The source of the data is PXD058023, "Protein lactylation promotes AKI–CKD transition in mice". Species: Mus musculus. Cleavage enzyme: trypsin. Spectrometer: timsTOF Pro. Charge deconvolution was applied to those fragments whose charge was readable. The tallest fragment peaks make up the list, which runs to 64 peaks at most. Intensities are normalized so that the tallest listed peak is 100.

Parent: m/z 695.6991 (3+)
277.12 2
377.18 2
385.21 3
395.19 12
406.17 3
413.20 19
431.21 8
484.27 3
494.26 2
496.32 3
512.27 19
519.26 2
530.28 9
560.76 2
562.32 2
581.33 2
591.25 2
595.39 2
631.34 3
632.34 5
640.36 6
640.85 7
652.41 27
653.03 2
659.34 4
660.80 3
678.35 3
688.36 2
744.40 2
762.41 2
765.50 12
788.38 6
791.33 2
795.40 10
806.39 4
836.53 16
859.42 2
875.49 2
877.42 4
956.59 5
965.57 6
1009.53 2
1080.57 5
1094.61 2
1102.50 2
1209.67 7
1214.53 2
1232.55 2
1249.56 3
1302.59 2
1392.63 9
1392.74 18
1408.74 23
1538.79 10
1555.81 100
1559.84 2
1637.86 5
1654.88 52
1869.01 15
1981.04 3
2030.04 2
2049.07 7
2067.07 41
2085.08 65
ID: ESK[hydroxyisobutyryl]VFEANEEALGVVLHK
Probability correct: 0.60
Annotation: 277.12 [internal FE] | 395.19 [b6-NH3++] | 413.20 [b3-H2O] | 431.21 [b3] | 496.32 [y4] | 512.27 [b4-H2O] | 530.28 [b4] | 560.76 [b9++] | 595.39 [y5] | 631.34 [y12-H2O++] | 640.36 [y12++] | 640.85 [y12++ M+1] | 652.41 [y6] | 659.34 [b5-H2O] | 660.80 [b11++] | 765.50 [y7] | 788.38 [b6-H2O] | 806.39 [b6] | 836.53 [y8] | 859.42 [b7-H2O] | 877.42 [b7] | 965.57 [y9] | 1094.61 [y10] | 1102.50 [b9-H2O] | 1249.56 [b10] | 1302.59 [b11-H2O] | 1408.74 [y13] | 1538.79 [y14-NH3] | 1555.81 [y14] | 1637.86 [y15-NH3] | 1654.88 [y15] | 1869.01 [y16] | 2085.08 [prec]